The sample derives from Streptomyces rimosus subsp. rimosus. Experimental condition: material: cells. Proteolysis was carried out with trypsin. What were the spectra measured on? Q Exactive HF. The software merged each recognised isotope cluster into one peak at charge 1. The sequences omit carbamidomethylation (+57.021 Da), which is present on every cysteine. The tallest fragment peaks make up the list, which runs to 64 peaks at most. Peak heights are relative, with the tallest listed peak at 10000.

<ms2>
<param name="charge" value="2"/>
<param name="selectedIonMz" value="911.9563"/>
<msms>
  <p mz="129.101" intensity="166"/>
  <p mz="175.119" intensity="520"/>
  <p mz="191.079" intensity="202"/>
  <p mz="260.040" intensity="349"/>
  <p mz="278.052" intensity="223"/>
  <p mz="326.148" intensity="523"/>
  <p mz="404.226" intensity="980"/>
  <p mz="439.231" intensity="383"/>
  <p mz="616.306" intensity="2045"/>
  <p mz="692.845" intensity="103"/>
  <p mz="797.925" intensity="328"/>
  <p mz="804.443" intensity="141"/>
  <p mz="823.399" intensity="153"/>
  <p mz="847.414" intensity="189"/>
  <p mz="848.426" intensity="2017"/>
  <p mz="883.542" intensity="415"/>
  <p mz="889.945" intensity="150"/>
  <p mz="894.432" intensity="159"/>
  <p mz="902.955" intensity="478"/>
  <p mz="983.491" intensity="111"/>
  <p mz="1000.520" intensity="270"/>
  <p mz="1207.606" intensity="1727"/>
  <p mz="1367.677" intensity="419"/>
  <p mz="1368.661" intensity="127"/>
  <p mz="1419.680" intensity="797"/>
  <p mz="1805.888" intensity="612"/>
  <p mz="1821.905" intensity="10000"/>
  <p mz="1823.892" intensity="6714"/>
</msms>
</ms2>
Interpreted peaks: 175.119 y1, 404.226 y4, 616.306 y6, 1000.520 y9, 692.845 y13^2, 326.148 b3, 439.231 b4, 823.399 b8, 1207.606 b11, 1419.680 b13, 983.491 y9-17, 902.955 prec-18^2
Top candidate: STHLPTADLRDPDSAAR 90%
Modified residues: none
Elemental formula: C75H123N25O28
Precursor error: +0.6 ppm
Cleavages seen: 6 of 16
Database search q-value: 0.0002
Taxon: Streptomyces rimosus
Residues the ladder does not order: S1-H3, P5-D8, L9-D11, P12-D13, S14-A16